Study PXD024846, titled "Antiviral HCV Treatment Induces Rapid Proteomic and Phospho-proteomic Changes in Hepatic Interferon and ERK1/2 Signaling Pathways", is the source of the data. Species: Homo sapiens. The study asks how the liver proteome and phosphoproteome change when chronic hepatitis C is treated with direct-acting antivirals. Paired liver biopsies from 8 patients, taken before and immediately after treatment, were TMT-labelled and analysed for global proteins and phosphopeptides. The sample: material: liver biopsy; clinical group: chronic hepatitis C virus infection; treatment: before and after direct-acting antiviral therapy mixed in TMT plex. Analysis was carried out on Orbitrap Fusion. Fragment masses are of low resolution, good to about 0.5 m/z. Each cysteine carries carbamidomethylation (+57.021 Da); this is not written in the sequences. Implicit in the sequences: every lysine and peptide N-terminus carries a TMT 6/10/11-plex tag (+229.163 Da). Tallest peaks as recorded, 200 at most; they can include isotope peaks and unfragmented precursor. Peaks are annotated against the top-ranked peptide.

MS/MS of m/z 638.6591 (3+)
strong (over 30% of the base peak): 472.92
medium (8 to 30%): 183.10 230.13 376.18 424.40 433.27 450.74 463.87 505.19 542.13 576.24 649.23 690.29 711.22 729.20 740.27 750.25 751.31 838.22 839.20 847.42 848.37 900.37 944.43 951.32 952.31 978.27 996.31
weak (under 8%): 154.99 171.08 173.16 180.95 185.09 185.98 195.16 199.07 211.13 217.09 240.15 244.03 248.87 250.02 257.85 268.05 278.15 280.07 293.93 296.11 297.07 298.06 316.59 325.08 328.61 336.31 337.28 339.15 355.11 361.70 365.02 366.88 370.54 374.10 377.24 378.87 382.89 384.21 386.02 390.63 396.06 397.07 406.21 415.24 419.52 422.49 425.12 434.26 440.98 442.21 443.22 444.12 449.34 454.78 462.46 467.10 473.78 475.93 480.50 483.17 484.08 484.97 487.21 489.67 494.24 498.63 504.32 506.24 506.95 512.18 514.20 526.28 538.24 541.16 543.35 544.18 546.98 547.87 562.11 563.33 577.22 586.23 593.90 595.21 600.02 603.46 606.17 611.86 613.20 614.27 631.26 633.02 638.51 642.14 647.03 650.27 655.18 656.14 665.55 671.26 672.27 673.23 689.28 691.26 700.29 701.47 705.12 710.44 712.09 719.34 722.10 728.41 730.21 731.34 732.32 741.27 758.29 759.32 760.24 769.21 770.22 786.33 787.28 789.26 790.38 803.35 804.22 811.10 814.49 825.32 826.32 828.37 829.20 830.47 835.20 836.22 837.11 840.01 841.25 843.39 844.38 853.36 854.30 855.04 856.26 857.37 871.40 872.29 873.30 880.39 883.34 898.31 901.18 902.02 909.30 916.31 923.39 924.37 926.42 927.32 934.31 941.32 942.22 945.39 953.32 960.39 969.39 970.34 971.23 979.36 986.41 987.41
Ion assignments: 690.29 is y(4); 505.19 is y(2); 376.18 is y(1); 711.22 is b(5)-H2O; 576.24 is y(3); 750.25 is y(13)-H3PO4²⁺; 900.37 is y(6); 450.74 is y(6)²⁺; 996.31 is b(8)-H2O; 729.20 is b(5); 631.26 is b(5)-H3PO4; 803.35 is y(5); 691.26 is y(4) M+1; 826.32 is b(6); 484.08 is b(2); 544.18 is b(4)-H3PO4; 577.22 is y(3) M+1; 916.31 is b(8)-H3PO4; 642.14 is b(4); 712.09 is b(5)-H2O M+1; 506.24 is y(2) M+1; 377.24 is y(1) M+1; 484.97 is b(2) M+1; 804.22 is y(5) M+1; 901.18 is y(6) M+1; 730.21 is b(5) M+1
Ranked matches:
#1 SS(+79.97)TGSPTSPLNAEK (very low, 30%)
#2 SSTGSPTS(+79.97)PLNAEK (very low, 20%)
#3 S(+79.97)STGSPTSPLNAEK (very low, 20%)
#4 SSTGS(+79.97)PTSPLNAEK (very low, 15%)